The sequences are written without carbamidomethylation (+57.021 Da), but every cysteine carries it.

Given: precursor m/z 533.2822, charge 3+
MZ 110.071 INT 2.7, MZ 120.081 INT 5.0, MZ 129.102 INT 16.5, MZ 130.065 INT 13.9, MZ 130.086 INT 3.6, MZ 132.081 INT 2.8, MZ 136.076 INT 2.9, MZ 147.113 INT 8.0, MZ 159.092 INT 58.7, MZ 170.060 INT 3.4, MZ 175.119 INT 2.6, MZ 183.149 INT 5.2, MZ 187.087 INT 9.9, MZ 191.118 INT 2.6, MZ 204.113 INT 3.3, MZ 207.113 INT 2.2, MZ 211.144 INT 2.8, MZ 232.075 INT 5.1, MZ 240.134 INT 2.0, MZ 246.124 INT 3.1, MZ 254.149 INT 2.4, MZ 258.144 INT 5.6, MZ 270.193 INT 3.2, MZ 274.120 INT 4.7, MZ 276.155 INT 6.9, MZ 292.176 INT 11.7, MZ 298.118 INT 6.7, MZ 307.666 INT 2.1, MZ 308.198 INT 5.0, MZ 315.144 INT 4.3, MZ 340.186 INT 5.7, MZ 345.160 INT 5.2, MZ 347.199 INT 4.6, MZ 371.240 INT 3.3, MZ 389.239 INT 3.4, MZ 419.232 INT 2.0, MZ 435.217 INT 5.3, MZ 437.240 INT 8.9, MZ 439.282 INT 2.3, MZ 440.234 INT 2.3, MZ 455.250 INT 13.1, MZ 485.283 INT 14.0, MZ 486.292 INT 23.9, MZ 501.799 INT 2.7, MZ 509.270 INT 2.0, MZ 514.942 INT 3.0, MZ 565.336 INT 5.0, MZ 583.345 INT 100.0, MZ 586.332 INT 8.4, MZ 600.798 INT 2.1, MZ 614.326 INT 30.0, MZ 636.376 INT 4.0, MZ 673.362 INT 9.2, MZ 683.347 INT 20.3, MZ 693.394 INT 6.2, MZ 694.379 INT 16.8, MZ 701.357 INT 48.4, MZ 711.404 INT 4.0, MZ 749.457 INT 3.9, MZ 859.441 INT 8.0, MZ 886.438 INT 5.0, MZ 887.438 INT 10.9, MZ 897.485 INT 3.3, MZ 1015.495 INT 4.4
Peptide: RLTNESWQPPIEK
Confidence: 99%
Elemental formula: C71H112N20O22
Calculated mass: 1596.8260 Da
Error: -0.8 ppm
Order not fixed by the main ion series: R1-L2
Labelled peaks:
MZ 110.071 INT 2.7 unassigned, MZ 120.081 INT 5.0 unassigned, MZ 129.102 INT 16.5 y1-H2O, MZ 130.065 INT 13.9 unassigned, MZ 130.086 INT 3.6 y1-NH3, MZ 132.081 INT 2.8 unassigned, MZ 136.076 INT 2.9 unassigned, MZ 147.113 INT 8.0 y1, MZ 159.092 INT 58.7 imm W, MZ 170.060 INT 3.4 unassigned, MZ 175.119 INT 2.6 unassigned, MZ 183.149 INT 5.2 internal PI-CO, MZ 187.087 INT 9.9 unassigned, MZ 191.118 INT 2.6 unassigned, MZ 204.113 INT 3.3 unassigned, MZ 207.113 INT 2.2 unassigned, MZ 211.144 INT 2.8 internal PI, MZ 232.075 INT 5.1 unassigned, MZ 240.134 INT 2.0 unassigned, MZ 246.124 INT 3.1 internal SW-CO, MZ 254.149 INT 2.4 unassigned, MZ 258.144 INT 5.6 y2-H2O, MZ 270.193 INT 3.2 b2, MZ 274.120 INT 4.7 internal SW, MZ 276.155 INT 6.9 y2, MZ 292.176 INT 11.7 y5^2, MZ 298.118 INT 6.7 unassigned, MZ 307.666 INT 2.1 b5^2, MZ 308.198 INT 5.0 internal PPI, MZ 315.144 INT 4.3 internal WQ, MZ 340.186 INT 5.7 internal PIE, MZ 345.160 INT 5.2 unassigned, MZ 347.199 INT 4.6 y6-H2O^2, MZ 371.240 INT 3.3 b3, MZ 389.239 INT 3.4 y3, MZ 419.232 INT 2.0 unassigned, MZ 435.217 INT 5.3 b7-H2O^2, MZ 437.240 INT 8.9 internal PPIE, MZ 439.282 INT 2.3 unassigned, MZ 440.234 INT 2.3 unassigned, MZ 455.250 INT 13.1 unassigned, MZ 485.283 INT 14.0 b4, MZ 486.292 INT 23.9 y4, MZ 501.799 INT 2.7 unassigned, MZ 509.270 INT 2.0 unassigned, MZ 514.942 INT 3.0 unassigned, MZ 565.336 INT 5.0 y5-H2O, MZ 583.345 INT 100.0 y5, MZ 586.332 INT 8.4 a5, MZ 600.798 INT 2.1 unassigned, MZ 614.326 INT 30.0 b5, MZ 636.376 INT 4.0 unassigned, MZ 673.362 INT 9.2 a6, MZ 683.347 INT 20.3 b6-H2O, MZ 693.394 INT 6.2 y6-H2O, MZ 694.379 INT 16.8 y6-NH3, MZ 701.357 INT 48.4 b6, MZ 711.404 INT 4.0 y6, MZ 749.457 INT 3.9 unassigned, MZ 859.441 INT 8.0 a7, MZ 886.438 INT 5.0 unassigned, MZ 887.438 INT 10.9 b7, MZ 897.485 INT 3.3 y7, MZ 1015.495 INT 4.4 b8

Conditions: Sample details: run type: standard. Precursor fragmentation: HCD. The sample consists of synthetic peptides.